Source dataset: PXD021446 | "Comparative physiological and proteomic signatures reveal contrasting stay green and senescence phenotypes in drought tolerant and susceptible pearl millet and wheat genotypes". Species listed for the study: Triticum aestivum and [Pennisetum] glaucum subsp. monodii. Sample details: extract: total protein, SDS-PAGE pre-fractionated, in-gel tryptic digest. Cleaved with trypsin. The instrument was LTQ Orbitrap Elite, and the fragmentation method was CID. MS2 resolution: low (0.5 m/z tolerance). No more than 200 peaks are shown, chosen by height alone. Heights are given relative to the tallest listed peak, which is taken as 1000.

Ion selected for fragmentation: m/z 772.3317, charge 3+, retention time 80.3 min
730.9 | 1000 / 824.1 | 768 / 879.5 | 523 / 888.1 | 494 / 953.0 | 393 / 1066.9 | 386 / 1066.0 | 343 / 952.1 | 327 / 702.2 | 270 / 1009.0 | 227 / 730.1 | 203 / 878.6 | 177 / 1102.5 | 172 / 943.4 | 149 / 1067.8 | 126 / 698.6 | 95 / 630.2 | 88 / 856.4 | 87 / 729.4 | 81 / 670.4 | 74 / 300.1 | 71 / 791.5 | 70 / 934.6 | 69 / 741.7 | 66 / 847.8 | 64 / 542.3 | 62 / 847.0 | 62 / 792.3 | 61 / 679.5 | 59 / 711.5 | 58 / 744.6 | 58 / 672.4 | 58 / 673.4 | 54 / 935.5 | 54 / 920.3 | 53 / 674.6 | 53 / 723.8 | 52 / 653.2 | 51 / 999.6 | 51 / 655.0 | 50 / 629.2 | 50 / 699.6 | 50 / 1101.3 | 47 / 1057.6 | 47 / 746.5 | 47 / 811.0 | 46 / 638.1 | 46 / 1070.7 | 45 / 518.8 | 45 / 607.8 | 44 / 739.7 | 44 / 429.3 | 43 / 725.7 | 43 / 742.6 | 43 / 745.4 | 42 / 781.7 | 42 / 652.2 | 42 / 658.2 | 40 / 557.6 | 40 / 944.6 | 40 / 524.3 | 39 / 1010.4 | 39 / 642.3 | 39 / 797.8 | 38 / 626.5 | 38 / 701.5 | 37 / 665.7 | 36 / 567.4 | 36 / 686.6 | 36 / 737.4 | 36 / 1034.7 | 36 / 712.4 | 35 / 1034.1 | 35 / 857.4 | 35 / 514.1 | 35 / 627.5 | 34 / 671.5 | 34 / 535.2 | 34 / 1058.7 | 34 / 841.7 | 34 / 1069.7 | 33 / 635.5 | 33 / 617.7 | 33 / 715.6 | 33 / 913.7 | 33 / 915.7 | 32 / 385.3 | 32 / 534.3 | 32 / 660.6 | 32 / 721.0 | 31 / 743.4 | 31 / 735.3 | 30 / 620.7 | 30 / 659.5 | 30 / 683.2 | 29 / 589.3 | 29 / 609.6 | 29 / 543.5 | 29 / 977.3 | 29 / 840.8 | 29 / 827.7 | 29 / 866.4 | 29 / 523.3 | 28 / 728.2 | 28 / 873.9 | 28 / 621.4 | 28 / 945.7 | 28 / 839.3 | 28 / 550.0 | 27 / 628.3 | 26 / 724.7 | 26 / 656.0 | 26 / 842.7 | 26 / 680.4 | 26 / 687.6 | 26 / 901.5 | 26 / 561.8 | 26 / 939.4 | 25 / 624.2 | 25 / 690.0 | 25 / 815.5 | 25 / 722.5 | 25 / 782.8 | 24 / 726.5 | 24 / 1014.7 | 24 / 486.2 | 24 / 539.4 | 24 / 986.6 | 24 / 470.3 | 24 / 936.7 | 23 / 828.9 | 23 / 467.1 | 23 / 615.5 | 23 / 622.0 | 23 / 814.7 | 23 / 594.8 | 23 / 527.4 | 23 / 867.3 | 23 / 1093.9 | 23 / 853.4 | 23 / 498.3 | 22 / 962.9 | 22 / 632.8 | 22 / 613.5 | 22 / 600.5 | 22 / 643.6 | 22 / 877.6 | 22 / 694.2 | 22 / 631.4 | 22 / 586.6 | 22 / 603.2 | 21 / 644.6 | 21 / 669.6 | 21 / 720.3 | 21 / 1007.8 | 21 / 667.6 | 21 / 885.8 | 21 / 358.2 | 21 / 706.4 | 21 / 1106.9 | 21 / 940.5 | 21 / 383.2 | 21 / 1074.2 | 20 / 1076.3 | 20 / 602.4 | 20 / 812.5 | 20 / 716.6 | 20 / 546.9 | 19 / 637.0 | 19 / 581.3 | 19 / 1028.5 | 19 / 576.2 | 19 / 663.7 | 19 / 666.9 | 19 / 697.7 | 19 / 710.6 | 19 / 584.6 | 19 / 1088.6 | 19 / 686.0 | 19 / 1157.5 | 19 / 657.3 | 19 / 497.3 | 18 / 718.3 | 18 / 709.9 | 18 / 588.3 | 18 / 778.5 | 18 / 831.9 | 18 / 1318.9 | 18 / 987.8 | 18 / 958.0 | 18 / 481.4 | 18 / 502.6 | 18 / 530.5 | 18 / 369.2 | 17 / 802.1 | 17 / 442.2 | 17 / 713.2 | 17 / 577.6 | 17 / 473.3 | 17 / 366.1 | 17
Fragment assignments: 300.1: b3; 630.2: y4; 631.4: y4 M+1; 670.4: b6; 671.5: b6 M+1; 702.2: y12^2; 730.1: y13^2; 856.4: b7; 857.4: b7 M+1; 939.4: y7; 952.1: y16^2; 1010.4: y8; 1066.0: y18^2
Putative IDs:
- IADLEQWGGMM[Oxidation]GAGHDYYER	80%
- IADLEQWGGM[Oxidation]MGAGHDYYER	15%
These differ only in where the modification sits.
Precursor neutral mass: 2313.973 Da